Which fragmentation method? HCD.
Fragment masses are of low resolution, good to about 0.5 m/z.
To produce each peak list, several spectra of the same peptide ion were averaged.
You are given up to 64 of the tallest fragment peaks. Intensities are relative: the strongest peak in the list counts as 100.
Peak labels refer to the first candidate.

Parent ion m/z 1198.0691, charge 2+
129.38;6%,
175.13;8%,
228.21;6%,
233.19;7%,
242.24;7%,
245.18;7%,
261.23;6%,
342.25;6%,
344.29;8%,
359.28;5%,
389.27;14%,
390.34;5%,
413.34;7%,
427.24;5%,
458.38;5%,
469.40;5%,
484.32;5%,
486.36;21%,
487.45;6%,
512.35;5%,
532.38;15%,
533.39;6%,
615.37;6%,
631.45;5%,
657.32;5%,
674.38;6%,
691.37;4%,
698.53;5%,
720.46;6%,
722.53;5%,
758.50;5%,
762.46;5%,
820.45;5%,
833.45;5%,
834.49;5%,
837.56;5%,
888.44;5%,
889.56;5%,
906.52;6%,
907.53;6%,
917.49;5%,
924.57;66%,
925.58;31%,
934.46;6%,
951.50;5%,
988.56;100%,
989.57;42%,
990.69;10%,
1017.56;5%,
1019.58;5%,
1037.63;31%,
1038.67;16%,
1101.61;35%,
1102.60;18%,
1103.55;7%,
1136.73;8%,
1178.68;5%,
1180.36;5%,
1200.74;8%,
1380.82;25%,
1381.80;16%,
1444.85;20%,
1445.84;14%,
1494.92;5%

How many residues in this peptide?
The peptide has 20 residues.

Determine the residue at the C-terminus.
R, that is, arginine.

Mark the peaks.
y1 +R at 175.13, y4 +PTL at 486.36, y5 +E at 615.37, y6 +M[+15.9949] at 762.46, y8 +PE at 988.56, y9 +I at 1101.61, y10 +V at 1200.74, y11(2+) +F at 674.38, y12 +P at 1444.85, b2 +FL at 261.23, b8 at 951.50, y4-NH3 at 469.40, b7-NH3 at 820.45, b8-NH3 at 934.46, b10-NH3 at 1178.68, a2 at 233.19, b3 or y3 at 389.27, y4 iso1 at 487.45, y8 iso1 at 989.57, y9 iso1 at 1102.60, y12 iso1 at 1445.84

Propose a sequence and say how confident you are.
FLQMSDDNPFVIPEM[+15.9949]EPTLR - 0.99

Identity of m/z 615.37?
The ion y5 gives the peak at m/z 615.37; it corresponds to the last 5 residues (EPTLR), charge 1+.

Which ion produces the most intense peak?
That peak, m/z 988.56, is y8: the last 8 residues (PEMEPTLR), charge 1+.

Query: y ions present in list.
y1, y4, y5, y6, y8, y9, y10, y11 and y12.